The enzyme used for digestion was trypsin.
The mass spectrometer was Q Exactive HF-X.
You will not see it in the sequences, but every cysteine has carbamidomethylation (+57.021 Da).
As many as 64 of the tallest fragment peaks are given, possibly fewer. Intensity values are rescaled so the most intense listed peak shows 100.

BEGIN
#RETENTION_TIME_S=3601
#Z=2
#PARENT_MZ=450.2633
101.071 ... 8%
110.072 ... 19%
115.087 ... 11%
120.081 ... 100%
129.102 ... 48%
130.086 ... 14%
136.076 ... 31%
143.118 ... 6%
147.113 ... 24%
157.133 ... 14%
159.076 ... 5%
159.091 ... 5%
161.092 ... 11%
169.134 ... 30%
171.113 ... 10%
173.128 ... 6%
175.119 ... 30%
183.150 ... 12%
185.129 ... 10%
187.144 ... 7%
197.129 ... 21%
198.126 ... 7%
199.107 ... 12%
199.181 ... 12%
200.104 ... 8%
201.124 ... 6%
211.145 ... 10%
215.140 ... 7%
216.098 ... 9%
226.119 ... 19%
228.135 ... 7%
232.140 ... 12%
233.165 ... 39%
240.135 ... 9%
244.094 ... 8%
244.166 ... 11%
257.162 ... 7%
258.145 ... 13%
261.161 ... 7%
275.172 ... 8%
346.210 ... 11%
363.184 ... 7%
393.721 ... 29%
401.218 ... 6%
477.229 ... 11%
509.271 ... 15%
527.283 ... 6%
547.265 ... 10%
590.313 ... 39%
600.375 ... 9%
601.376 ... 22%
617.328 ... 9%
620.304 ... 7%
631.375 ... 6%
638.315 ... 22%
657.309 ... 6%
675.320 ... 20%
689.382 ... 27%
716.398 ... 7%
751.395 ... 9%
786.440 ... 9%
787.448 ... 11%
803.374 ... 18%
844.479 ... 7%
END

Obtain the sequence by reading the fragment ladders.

For the precursor at m/z 450.2633 in charge state 2+, the neutral mass is 898.512 Da.

y series, C-terminal residue first, counted from water plus a proton (19.018):
y1 147.113: +128.095 = K
y3 363.184: +216.071 = a gap consistent with D + T, or E + S
y4 477.229: +114.045 = N
y5 590.313: +113.084 = L/I
y6 689.382: +99.069 = V
y7 786.440: +97.058 = P
What is left from the last y ion to MH+: 113.08 = L/I

From these steps alone: LPVLN<216.071>K. Read L as L or I.

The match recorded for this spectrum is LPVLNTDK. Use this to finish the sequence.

216.071: TD, 216.075 by calculation
Its calculated mass is 898.512 Da, and the precursor gives 898.512.

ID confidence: confident
Assigned peaks: 129.102 y(1)-H2O, 130.086 y(1)-NH3, 147.113 y(1), 183.150 a(2), 211.145 b(2), 363.184 y(3), 393.721 y(7)^2, 477.229 y(4), 590.313 y(5), 689.382 y(6), 786.440 y(7)